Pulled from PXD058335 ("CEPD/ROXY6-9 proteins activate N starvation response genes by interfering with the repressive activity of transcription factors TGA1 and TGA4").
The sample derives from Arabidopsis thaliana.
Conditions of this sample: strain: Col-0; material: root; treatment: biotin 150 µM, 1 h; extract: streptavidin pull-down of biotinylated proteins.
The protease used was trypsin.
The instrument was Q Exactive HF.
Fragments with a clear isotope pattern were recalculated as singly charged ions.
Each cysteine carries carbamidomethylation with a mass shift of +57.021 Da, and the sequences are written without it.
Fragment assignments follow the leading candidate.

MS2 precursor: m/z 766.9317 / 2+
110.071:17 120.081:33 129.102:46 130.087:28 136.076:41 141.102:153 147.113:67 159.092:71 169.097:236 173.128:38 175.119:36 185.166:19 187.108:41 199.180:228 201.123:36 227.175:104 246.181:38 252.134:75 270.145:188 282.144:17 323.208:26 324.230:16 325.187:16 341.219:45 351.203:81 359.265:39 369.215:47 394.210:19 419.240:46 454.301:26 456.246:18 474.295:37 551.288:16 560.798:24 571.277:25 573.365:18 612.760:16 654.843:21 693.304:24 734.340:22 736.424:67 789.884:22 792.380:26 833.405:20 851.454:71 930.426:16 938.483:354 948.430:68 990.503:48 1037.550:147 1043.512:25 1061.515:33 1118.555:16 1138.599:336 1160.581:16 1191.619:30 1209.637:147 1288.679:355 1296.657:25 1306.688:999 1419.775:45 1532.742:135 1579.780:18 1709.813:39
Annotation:
y1+ +K	147.11
y2+ +V	246.18
y3+ +L	359.27
y4+ +D	474.30
y5+ +V	573.37
y6+ +Y	736.42
y7+ +D	851.45
y8+ +S	938.48
y9+ +V	1037.55
y10+ +T	1138.60
y11+ +A	1209.64
y12+ +P	1306.69
y13+ +L	1419.78
b2+ +IL	227.18
b3+ +P	324.23
y1-H2O+	129.10
y1-NH3+	130.09
y10-H2O++	560.80
y11-H2O+	1191.62
y12-H2O+	1288.68
a2+	199.18
int(PA-CO)	141.10
int(PA)	169.10
int(TV-CO)	173.13
int(VS)	187.11
int(TV)	201.12
int(PAT-H2O)	252.13
int(PAT)	270.15
int(PATV)	369.22
int(PATVS)	456.25
int(PATVSD)	571.28
immonium Y	136.08
Assignment: ILPATVSDYVDLVK
P(correct): 99%
Chemical formula: C71H117N15O22 | Monoisotopic mass: 1531.8498 Da | Error: -0.6 ppm | Matched intensity: 79% | Bond coverage: 13 of 13 | Neutral mass: 1531.849 Da